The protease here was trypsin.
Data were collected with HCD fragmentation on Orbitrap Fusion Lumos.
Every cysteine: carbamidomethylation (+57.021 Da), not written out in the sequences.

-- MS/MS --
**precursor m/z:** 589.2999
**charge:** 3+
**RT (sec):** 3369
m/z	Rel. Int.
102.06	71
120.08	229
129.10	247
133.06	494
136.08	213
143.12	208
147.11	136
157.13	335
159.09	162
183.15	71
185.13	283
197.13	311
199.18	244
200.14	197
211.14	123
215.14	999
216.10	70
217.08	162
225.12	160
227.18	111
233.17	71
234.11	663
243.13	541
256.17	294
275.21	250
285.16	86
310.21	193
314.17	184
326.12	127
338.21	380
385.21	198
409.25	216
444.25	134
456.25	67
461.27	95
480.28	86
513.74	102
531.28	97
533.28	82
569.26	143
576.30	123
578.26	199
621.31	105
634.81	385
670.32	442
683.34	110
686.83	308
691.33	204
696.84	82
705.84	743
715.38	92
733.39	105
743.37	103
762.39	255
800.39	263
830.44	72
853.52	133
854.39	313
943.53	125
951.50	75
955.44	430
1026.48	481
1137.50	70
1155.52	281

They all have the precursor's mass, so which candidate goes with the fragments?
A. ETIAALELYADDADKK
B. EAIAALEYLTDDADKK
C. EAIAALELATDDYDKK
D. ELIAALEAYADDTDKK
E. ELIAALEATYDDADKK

E, i.e. ELIAALEATYDDADKK. Matching b and y ions: 5 for A, 8 for B, 6 for C, 12 for D and 16 for E.

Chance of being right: 99%
Annotation:
a1 102.06
y1-H2O 129.10
immonium Y 136.08
y1 147.11
int IA-CO 157.13
int IA 185.13
int LI-CO 199.18
a2 215.14
b2-H2O 225.12
int LI 227.18
b2 243.13
int IAA 256.17
y2 275.21
int ALE 314.17
b3-H2O 338.21
int AALE 385.21
b4-H2O 409.25
y4-NH3 444.25
y4 461.27
b5-H2O 480.28
y9^2+ 513.74
y10-H2O^2+ 569.26
y5 576.30
y10^2+ 578.26
y11^2+ 634.81
y12^2+ 670.32
y6 691.33
y13-H2O^2+ 696.84
y13^2+ 705.84
y14^2+ 762.39
y7 854.39
y8 955.44
y9 1026.48
y10-H2O 1137.50
y10 1155.52